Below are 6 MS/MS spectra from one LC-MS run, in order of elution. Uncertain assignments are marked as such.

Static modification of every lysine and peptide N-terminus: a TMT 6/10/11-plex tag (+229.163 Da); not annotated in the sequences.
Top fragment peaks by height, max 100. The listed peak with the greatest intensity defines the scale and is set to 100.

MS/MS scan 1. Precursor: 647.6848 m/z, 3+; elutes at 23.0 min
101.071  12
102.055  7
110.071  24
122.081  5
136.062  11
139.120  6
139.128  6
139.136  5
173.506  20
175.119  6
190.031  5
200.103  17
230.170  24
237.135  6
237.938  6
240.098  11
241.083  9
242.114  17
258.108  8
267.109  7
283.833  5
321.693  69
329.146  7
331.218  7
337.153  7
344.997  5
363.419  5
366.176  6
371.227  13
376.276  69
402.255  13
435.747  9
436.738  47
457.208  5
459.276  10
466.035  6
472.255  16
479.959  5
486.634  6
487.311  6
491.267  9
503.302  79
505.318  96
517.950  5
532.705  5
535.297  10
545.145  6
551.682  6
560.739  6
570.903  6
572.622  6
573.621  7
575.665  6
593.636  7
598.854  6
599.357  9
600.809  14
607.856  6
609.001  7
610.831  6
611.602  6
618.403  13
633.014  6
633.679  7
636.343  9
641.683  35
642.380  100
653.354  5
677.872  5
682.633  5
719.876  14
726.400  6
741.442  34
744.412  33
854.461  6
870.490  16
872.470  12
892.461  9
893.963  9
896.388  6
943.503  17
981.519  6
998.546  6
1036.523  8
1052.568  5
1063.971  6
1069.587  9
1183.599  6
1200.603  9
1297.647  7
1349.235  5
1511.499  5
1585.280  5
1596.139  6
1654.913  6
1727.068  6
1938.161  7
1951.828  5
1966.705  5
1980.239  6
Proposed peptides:
#1 TATP(ox)QQAQEVHEK - 75%
Fragment matches:
- y3, 642.380
- y2, 505.318
- b3, 503.302
- y1, 376.276
- y3++, 321.693
- parent-H2O+++, 641.683
- y4, 741.442
- b5, 744.412
- cleaved tag, 230.170
- imm H, 110.071
- b7, 943.503
- internal P(ox)Q, 242.114
- internal QA, 200.103
- y5, 870.490
- y10++, 719.876
- b2, 402.255
- y4++, 371.227
- b6, 872.470
- imm Q, 101.071
- internal QE-H2O, 240.098
- y7++, 535.297
- y7, 1069.587
- y5++, 435.747
- b9, 1200.603
- y6-NH3++, 491.267
- internal QE, 258.108
- internal AQE, 329.146
- imm E, 102.055
- b1, 331.218
- internal HE, 267.109
- y6-NH3, 981.519
- internal VH, 237.135
- b5-H2O, 726.400
- y2-H2O, 487.311
- b6-H2O, 854.461
- internal EVH, 366.176
- y6, 998.546
- internal QAQE, 457.208
- y7-NH3, 1052.568

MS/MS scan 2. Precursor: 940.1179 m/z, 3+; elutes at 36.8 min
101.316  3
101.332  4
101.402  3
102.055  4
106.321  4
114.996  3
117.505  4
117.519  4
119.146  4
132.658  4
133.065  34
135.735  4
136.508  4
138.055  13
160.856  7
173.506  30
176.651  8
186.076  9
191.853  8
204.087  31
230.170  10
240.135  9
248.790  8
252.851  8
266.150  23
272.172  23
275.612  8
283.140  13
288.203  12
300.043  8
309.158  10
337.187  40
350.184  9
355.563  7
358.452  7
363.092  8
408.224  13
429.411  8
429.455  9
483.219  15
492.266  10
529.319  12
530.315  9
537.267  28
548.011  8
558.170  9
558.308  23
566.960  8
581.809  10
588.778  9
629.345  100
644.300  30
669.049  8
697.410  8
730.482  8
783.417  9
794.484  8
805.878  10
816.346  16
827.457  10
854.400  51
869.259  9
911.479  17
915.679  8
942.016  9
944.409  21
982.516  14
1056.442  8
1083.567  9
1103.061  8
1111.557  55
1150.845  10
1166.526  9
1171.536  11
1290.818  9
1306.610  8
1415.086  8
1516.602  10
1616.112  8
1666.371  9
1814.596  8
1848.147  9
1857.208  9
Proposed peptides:
#1 AQEAPGQAEPPAAAEVQGAGN(deam)ENEPR - 90%
Formula: C114[13C]4H185N34[15N]O45
Species: Homo sapiens
Fragment matches:
- b4, 629.345
- b9, 1111.557
- y17++, 854.400
- internal PPAA, 337.187
- y5, 644.300
- internal PPAAAE, 537.267
- y2, 272.172
- b3, 558.308
- internal PPA, 266.150
- y9, 944.409
- b7, 911.479
- y7, 816.346
- internal PGQAE, 483.219
- b8, 982.516
- internal PGQ, 283.140
- internal PPAAA, 408.224
- y11, 1171.536
- cleaved tag, 230.170
- y16++, 805.878
- a9, 1083.567
- a3, 530.315
- internal PAA, 240.135
- b6, 783.417
- imm E, 102.055

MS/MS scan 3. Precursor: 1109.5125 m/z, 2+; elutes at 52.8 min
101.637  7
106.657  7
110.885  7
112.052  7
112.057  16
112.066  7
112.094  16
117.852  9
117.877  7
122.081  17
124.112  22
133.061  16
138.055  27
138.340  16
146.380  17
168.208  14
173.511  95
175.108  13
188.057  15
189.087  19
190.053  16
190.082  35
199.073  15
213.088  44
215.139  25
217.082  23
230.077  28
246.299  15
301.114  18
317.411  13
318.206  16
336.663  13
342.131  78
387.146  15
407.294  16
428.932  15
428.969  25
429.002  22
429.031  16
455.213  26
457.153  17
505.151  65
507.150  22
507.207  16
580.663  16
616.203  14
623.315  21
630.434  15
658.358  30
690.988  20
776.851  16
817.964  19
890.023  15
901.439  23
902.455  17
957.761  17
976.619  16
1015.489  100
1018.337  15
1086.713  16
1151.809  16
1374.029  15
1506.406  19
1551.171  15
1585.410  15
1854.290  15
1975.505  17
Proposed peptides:
#1 AIEDEGGNPDEIEITSEGN - 75%
Fragment matches:
- b8, 1015.489
- y2, 190.082
- b4, 658.358
- b7, 901.439
- y3-H2O, 301.114
- y1, 133.061
- y5, 507.207

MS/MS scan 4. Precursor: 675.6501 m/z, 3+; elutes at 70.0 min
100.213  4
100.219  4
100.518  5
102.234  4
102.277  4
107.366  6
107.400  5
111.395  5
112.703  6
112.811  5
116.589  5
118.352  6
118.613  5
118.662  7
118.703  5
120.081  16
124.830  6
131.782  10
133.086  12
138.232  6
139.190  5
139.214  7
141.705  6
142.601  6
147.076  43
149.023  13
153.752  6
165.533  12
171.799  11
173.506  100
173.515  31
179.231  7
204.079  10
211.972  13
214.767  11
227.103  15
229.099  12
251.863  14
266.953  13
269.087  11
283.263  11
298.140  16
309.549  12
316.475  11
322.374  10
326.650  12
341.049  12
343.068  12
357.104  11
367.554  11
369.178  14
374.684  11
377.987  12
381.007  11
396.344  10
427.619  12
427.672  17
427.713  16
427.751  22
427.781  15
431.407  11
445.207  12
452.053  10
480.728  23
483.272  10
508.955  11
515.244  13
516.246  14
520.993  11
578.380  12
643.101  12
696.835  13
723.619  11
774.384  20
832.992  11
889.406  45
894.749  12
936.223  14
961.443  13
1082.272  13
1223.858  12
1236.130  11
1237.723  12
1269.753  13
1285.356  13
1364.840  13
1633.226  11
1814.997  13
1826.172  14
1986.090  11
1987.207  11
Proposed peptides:
#1 LSGGDDDAAGQFFPEAAQ - 60%
Fragment matches:
- b7, 889.406
- y1, 147.076
- b6, 774.384
- imm F, 120.081
- y5, 515.244

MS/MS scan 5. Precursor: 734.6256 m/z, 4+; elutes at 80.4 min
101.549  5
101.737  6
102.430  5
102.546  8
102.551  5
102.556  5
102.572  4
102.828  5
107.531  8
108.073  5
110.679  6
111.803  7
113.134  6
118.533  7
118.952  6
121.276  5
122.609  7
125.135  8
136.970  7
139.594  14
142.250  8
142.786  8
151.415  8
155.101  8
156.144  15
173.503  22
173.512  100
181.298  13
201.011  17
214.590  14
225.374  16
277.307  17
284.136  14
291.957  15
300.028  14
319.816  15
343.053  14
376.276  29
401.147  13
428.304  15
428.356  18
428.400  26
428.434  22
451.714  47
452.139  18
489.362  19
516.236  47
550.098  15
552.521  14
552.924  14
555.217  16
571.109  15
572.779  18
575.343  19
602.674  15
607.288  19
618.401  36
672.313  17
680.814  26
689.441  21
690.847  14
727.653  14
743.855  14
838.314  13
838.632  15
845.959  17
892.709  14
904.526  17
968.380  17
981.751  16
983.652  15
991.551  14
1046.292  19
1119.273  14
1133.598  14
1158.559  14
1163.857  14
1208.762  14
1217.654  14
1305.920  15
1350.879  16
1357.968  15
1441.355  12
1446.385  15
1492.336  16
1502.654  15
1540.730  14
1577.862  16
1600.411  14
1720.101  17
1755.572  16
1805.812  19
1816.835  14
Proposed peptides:
#1 HSGFEDELSEVLENQSSQAELK as its M+1 isotope - 90%
Formula: C120[13C]8H202N30[15N]2O46
Species: Homo sapiens
Fragment matches:
- b7++, 516.236
- b6++, 451.714
- y3, 618.401
- y1, 376.276
- b10++, 680.814
- y4, 689.441
- y2, 489.362
- b9-H2O++, 607.288
- b8++, 572.779
- y6, 904.526
- y7, 991.551

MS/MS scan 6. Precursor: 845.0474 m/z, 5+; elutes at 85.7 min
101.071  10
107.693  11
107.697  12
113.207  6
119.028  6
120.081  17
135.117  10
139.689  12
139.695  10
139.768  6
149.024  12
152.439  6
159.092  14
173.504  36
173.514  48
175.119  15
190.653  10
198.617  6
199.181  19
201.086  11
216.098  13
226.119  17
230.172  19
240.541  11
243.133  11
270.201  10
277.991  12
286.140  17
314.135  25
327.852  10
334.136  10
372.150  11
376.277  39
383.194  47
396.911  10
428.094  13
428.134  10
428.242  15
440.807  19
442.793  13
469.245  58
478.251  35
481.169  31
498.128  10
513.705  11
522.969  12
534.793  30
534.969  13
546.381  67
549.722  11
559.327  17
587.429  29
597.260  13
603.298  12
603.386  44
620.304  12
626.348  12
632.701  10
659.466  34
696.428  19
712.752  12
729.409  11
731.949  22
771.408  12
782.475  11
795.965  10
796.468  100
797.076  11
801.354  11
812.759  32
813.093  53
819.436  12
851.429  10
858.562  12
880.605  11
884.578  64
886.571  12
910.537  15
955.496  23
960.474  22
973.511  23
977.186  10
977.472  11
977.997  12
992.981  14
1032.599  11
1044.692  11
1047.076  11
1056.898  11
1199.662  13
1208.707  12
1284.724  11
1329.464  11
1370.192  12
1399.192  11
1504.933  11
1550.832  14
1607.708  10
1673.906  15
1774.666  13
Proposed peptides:
#1 KPPVPLDWAEVQSQGEETNASDQQNEPQLGLK as its M+1 isotope - 85%
Formula: C176[13C]12H298N45[15N]3O61
Species: Homo sapiens
Fragment matches:
- b10++, 796.468
- y3, 546.381
- y6, 884.578
- b7++, 603.386
- y1, 376.277
- y4, 659.466
- b1, 587.429
- b9++, 731.949
- b4++, 440.807
- b8++, 696.428
- cleaved tag, 230.172
- imm W, 159.092
- y6++, 442.793
- internal DQQ, 372.150
- b4, 880.605
- imm Q, 101.071

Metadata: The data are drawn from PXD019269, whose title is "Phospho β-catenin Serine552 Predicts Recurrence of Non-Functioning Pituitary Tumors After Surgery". The specimen is from Homo sapiens. SDS lysis of frozen tumour tissue, pooling per subgroup, trypsin digestion, TMT 4-plex labelling, basic pH RP fractionation into 12 fractions, TiO2 phosphopeptide enrichment; nanoLC-MS/MS on Orbitrap Fusion/Velos, HCD, data-dependent. Recorded for this sample: material: pituitary tumour tissue; clinical group: non-functioning pituitary tumour; extract: TiO2 phosphopeptide enrichment; tmt channels: non-invasive/non-recurrent (126), invasive (127, 129), recurrent (130); fraction: bRPLC fraction 12. The peptides come from proteins digested with trypsin. Method used for fragmentation: HCD.